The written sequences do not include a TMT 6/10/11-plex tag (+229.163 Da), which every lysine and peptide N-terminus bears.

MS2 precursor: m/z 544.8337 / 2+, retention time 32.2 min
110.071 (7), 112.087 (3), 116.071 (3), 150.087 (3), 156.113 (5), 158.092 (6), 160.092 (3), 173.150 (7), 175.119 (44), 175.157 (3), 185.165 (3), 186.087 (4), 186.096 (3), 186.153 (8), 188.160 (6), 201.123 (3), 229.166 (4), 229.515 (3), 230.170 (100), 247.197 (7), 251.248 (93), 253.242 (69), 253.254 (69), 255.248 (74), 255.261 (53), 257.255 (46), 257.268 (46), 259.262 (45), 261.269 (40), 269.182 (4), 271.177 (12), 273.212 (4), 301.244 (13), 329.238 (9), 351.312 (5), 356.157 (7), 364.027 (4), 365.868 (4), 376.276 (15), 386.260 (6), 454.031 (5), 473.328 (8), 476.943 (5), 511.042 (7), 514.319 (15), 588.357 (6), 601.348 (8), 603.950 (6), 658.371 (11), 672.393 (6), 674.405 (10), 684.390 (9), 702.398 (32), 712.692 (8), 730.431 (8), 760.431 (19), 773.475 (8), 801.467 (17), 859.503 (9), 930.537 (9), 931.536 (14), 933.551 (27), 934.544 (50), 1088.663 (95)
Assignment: VGQSTVLR
Confidence: 99%
Next best: none in contention
Modifications: only the fixed ones
Calculated monoisotopic mass: 1087.6552 Da
Precursor error: -2.2 ppm
Intensity explained: 33%
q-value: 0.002
Measured neutral mass: 1087.653 Da
Residues whose order the peaks leave open: none
Peak assignments:
- 230.170: whole tag
- 1088.663: prec
- 175.119: y1
- 702.398: b5
- 760.431: y7
- 801.467: b6
- 514.319: b3
- 301.244: a1
- 271.177: y2-NH3
- 674.405: a5
- 684.390: b5-H2O
- 329.238: b1
- 773.475: a6
- 601.348: b4
- 386.260: b2
- 158.092: y1-NH3
- 112.087: Imm-R-NH3

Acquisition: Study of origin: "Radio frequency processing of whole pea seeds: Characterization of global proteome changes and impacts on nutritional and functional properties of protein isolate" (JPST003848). Organism: Lathyrus oleraceus subsp. oleraceus. Sample details: material: seed protein isolate. Protease for the digest: trypsin. The mass spectrometer was Q Exactive.